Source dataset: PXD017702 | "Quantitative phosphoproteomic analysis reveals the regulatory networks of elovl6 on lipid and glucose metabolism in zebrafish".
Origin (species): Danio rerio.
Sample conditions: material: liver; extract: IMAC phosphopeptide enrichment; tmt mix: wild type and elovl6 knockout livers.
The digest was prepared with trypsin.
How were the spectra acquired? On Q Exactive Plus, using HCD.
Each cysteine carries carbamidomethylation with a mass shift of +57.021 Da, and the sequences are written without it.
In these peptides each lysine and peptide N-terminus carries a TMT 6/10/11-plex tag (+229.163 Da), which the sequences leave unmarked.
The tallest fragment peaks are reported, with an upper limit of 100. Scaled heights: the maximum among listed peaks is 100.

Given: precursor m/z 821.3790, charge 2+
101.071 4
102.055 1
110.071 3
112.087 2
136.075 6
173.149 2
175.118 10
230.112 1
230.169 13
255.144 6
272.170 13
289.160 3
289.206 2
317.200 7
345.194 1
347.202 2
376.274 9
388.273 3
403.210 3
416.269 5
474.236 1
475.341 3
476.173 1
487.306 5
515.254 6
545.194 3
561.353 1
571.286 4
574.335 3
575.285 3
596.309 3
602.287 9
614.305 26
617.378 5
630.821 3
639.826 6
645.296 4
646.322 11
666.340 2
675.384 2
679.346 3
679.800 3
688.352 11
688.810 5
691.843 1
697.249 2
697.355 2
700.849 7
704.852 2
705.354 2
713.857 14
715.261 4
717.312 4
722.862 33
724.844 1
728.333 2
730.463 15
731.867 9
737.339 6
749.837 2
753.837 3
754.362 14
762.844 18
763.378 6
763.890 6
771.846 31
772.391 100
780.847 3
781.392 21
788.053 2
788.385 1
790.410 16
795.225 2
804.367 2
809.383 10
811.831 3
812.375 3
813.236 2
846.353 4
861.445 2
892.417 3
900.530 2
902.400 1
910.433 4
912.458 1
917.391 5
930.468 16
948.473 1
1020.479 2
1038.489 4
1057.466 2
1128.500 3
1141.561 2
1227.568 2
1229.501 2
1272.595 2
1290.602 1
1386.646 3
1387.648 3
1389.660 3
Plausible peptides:
* SVASTDAS(+79.97)PNMPR (0.99)
Monoisotopic mass: 1640.7432 Da
Intensity explained: 41%
Backbone bonds with an ion: 11 of 12
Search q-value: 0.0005
Peaks accounted for:
ion	m/z
Imm-R-NH3	112.087
y1	175.118
whole tag	230.169
y2-NH3	255.144
y2	272.170
a1	289.206
b1	317.200
a2	388.273
y3	403.210
b2	416.269
b3	487.306
b4	574.335
y5	614.305
b5	675.384
y7-H3PO4	754.362
prec-H3PO4^2+	772.391
b6	790.410
prec-H2O^2+	812.375
b7	861.445
b8-H3PO4	930.468
y10-H3PO4	1057.466
y11-H3PO4	1128.500
b10-H3PO4	1141.561
y12-H3PO4	1227.568
b11-H3PO4	1272.595